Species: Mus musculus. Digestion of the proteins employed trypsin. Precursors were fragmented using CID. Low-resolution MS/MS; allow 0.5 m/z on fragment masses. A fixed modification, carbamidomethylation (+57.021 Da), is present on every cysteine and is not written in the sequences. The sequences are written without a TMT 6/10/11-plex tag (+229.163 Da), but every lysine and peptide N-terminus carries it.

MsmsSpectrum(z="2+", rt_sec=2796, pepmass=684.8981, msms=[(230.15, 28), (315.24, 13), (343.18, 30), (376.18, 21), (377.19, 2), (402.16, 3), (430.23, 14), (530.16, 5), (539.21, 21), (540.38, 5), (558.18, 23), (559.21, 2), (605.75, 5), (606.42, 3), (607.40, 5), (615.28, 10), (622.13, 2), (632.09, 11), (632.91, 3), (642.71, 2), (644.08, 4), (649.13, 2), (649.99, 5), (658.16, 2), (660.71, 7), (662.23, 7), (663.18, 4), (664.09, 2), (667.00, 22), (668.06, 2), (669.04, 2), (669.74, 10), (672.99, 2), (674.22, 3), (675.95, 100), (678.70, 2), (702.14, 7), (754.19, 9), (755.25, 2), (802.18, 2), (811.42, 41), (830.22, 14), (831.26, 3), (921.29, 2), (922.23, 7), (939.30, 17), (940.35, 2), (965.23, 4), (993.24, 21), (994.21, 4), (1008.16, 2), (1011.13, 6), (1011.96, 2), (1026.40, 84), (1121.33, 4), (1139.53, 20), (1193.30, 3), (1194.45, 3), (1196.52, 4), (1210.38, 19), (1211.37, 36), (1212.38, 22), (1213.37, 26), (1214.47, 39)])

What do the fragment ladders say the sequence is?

The precursor appears at m/z 684.8981 with charge 2+; its neutral mass is 1367.782 Da.

Reading the y ions from the C-terminus, with water plus a proton (19.018) as the start:
y1 376.18: +357.16 = K(+229.16)
y2 539.21: +163.03 = Y
y3 667.00: +127.79 = Q
y4 754.19: +87.19 = S
y5 811.42: +57.23 = G
y6 939.30: +127.88 = Q
y7 1026.40: +87.10 = S
MH+ - last y ion: 342.39 = L/I with the terminal +229.16

From the N-terminus, the b series, with one proton (1.007) as its origin:
b1 343.18: +342.17 = L/I with the terminal +229.16
b2 430.23: +87.05 = S
b3 558.18: +127.95 = Q
b4 615.28: +57.10 = G
b5 702.14: +86.86 = S
b6 830.22: +128.08 = Q
b7 993.24: +163.02 = Y
Whole peptide (MH+, less water) minus the last b ion: 357.54 = K(+229.16)

Matched to LSQGSQYK, 1367.781 Da calc. These steps cannot tell L from I.

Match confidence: 0.99
Peaks accounted for: 376.18 = y1 | 539.21 = y2 | 667.00 = y3 | 754.19 = y4 | 811.42 = y5 | 939.30 = y6 | 1026.40 = y7 | 343.18 = b1 | 430.23 = b2 | 558.18 = b3 | 615.28 = b4 | 702.14 = b5 | 830.22 = b6 | 993.24 = b7 | 921.29 = y6-H2O | 315.24 = a1 | 402.16 = a2 | 530.16 = a3 | 674.22 = a5 | 675.95 = precursor-H2O 2+ | 377.19 = y1 isotope | 559.21 = b3 isotope | 668.06 = y3 isotope | 755.25 = y4 isotope | 831.26 = b6 isotope | 940.35 = y6 isotope | 994.21 = b7 isotope